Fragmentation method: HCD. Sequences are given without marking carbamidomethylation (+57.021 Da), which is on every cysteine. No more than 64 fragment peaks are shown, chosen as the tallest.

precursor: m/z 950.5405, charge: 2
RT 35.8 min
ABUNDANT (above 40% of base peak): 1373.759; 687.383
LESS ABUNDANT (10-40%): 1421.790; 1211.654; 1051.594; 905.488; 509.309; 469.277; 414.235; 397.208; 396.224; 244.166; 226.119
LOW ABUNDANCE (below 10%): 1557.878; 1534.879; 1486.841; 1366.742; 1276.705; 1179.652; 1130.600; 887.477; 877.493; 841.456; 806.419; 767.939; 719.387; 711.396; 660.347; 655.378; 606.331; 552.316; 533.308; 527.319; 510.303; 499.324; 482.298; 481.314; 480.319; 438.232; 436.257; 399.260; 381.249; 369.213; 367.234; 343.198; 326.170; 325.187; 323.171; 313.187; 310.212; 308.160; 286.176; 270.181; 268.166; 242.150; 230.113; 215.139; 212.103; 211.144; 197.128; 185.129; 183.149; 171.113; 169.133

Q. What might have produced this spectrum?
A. QTLALPPQPLWSVPQPK
Conf.: 99%

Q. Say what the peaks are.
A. int VP-CO 169.13 | int LP-CO 183.15 | int LA 185.13 | int VP 197.13 | int LP 211.14 | b2-H2O 212.10 | int TL 215.14 | int PQ 226.12 | b2 230.11 | y2 244.17 | int TLA-H2O 268.17 | int TLA 286.18 | int PPQ 323.17 | b3-H2O 325.19 | b3-NH3 326.17 | b3 343.20 | b4-H2O 396.22 | b4-NH3 397.21 | int TLAL 399.26 | b4 414.24 | int LPPQ 436.26 | y4 469.28 | a5 499.32 | b5-H2O 509.31 | b5 527.32 | int PPQPL 533.31 | y6 655.38 | y12++ 687.38 | int PPQPLW 719.39 | y7 841.46 | y9 1051.59 | y10 1179.65 | y11 1276.71 | y12 1373.76 | y13 1486.84 | y14 1557.88

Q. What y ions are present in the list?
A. y2, y4, y6, y7, y9, y10, y11, y12, y13 and y14.